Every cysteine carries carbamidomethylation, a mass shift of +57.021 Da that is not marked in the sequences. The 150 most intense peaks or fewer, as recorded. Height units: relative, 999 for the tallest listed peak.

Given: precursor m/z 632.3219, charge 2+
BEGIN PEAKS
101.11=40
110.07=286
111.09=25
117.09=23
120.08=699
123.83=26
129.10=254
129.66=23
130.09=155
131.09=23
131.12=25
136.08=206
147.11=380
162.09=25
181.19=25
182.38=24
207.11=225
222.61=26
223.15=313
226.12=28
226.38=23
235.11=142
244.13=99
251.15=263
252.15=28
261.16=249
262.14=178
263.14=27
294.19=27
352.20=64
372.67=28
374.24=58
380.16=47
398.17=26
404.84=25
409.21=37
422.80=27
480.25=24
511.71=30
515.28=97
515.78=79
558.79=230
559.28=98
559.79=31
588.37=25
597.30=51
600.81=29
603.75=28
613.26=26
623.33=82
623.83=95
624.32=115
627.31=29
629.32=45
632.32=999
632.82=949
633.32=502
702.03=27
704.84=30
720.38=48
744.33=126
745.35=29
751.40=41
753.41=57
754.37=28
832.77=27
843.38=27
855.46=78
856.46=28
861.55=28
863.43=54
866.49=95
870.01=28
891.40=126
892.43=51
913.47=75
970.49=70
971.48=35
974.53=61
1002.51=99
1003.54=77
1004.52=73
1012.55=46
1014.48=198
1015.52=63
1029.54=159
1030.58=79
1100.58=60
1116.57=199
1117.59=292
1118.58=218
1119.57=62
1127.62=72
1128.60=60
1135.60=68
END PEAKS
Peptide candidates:
#1 FSYIRTSFDK, probability 99%
Modifications: none
Chemical formula: C59H86N14O17
Calculated monoisotopic mass: 1262.6295 Da
Mass error: -0.2 ppm
Matched intensity: 56%
Bonds covered: 6 of 9
Protein: Insulin receptor (INSR, P06213)
Protein's organism: Homo sapiens
Residues whose order the peaks leave open: I4-S7
Peak labels:
| m/z | ion |
|---|---|
| 101.11 | immonium K |
| 120.08 | immonium F |
| 129.10 | y1-18 |
| 130.09 | y1-17 |
| 131.09 | y1-17+i |
| 136.08 | immonium Y |
| 147.11 | y1 |
| 207.11 | a2 |
| 235.11 | b2 |
| 244.13 | y2-18 |
| 262.14 | y2 |
| 263.14 | y2+i |
| 380.16 | b3-18 |
| 398.17 | b3 |
| 409.21 | y3 |
| 515.28 | y8^2 |
| 515.78 | y8^2+i |
| 558.79 | y9^2 |
| 623.33 | parent-18^2 |
| 623.83 | parent-18^2+i |
| 632.32 | parent^2 |
| 632.82 | parent^2+i |
| 633.32 | parent^2+2i |
| 1002.51 | b8 |
| 1029.54 | y8 |
| 1116.57 | y9 |

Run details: organism=Homo sapiens. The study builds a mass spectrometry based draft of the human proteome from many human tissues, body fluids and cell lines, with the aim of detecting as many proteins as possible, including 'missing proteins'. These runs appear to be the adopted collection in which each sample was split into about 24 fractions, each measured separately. The protease used was trypsin. The spectra were recorded with HCD fragmentation.